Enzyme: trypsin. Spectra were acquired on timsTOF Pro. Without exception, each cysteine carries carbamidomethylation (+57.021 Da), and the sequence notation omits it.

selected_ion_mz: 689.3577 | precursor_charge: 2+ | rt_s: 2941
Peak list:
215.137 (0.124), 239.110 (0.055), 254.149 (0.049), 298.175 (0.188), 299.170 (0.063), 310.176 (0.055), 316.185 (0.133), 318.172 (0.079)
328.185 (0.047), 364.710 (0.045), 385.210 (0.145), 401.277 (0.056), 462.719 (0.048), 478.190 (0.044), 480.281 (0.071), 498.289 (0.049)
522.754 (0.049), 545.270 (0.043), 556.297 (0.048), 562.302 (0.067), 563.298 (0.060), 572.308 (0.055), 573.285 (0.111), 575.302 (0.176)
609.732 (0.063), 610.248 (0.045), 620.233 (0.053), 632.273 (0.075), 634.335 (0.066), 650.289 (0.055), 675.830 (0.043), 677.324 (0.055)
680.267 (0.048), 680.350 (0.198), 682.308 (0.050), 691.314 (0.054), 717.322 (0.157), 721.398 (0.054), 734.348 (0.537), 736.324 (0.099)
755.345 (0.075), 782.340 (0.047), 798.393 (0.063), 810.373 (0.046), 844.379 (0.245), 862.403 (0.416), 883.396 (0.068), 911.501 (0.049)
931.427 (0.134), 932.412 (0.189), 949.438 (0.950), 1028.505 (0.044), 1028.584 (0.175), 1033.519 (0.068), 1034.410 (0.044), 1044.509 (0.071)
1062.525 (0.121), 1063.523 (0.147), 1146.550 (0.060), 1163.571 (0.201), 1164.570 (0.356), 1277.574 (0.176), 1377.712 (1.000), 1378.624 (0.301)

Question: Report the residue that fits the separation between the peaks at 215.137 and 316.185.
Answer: For a gap of 101.048, the match is threonine (T), with residue mass 101.048.

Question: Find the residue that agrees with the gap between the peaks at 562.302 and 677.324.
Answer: The residue mass of aspartate (D) is 115.027, which matches the gap of 115.022.

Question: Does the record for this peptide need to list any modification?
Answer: No, none.

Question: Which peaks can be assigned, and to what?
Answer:
318.172  y3 +NGK
562.302  y5 +ML
677.324  y6 +D
734.348  y7 +G
862.403  y8 +Q
949.438  y9 +S
1062.525  y10 +L
1163.571  y11 +T
215.137  b2 +TL
316.185  b3 +T
545.270  y5-NH3
717.322  y7-NH3
931.427  y9-H2O
932.412  y9-NH3
1044.509  y10-H2O
522.754  y10-H2O 2+
1146.550  y11-NH3
573.285  y11-H2O 2+
298.175  b3-H2O
498.289  b5-H2O
798.393  b8-H2O
680.350  precursor-H2O 2+
1063.523  y10 iso1

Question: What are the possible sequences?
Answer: TLTLSQGDMLNGK
Est. probability: 99%